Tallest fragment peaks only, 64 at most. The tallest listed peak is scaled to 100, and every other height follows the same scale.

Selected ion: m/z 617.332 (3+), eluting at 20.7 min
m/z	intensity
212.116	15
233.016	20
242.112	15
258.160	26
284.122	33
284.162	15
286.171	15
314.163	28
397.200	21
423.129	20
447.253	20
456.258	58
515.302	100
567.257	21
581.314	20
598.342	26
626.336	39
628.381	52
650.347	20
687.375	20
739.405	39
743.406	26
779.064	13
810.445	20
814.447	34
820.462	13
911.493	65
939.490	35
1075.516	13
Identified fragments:
515.302,y5+
628.381,y6+
743.406,y7+
814.447,y8+
911.493,y9+
456.258,y9++
626.336,b8+
739.405,b9+
810.445,b10+
939.490,b11+
447.253,y9-H2O++
284.162,int PSV
Call: AAAAGGQVIAEPADIPSVGR 0.90
Mods: none; Formula: C79H132N24O27; Calculated mass: 1848.9694 Da; Backbone bonds with an ion: 8 of 19; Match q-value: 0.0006

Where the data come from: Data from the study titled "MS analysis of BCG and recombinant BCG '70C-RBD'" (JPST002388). Sample conditions: organism: Mycobacterium bovis BCG; medium: Sauton medium; extract: SDS-PAGE gel band, in-gel trypsin digest. Proteolysis: trypsin. Tandem mass spectra were obtained on TripleTOF 5600.